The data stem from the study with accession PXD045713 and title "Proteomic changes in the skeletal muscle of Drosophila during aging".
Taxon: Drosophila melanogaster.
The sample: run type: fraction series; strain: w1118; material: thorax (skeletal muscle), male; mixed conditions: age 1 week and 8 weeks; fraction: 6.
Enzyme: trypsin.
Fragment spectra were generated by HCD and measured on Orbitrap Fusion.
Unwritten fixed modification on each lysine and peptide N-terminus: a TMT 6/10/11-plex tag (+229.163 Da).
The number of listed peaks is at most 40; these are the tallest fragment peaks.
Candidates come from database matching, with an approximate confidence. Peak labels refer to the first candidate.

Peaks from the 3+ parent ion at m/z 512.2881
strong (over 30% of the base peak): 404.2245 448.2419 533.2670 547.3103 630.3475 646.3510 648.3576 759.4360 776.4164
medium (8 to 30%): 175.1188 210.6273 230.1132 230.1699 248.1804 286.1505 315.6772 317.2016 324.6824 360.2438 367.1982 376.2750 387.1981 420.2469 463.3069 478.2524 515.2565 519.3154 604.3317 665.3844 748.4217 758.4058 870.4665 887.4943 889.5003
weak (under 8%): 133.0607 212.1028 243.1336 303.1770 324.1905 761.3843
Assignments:
y1 +R: 175.1188
y2 +Q: 303.1770
y3 +T: 404.2245
y4 +E: 533.2670
y5 +L: 646.3510
y6 +L: 759.4360
y7 +Q: 887.4943
b1 +S: 317.2016
b2 +M: 448.2419
b3 +V: 547.3103
b4 +T: 648.3576
b5 +Q: 776.4164
b6 +L: 889.5003
y2-NH3: 286.1505
y3-NH3: 387.1981
y4-H2O: 515.2565
y7-NH3: 870.4665
b4-H2O: 630.3475
b5-H2O: 758.4058
a2: 420.2469
a3: 519.3154
a5: 748.4217
int TQ-H2O: 212.1028
int TQ: 230.1132
int LE: 243.1336
whole tag: 230.1699
Ranked matches:
1. SMVTQLLETQR: 99%
Chemical formula: C62[13C]4H116N17[15N]O21S | Matched intensity: 84% | Backbone bonds with an ion: 10 of 10 | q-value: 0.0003 | Source protein: Epidermal growth factor receptor pathway substrate clone 15, isoform A (Eps-15, Q9W111)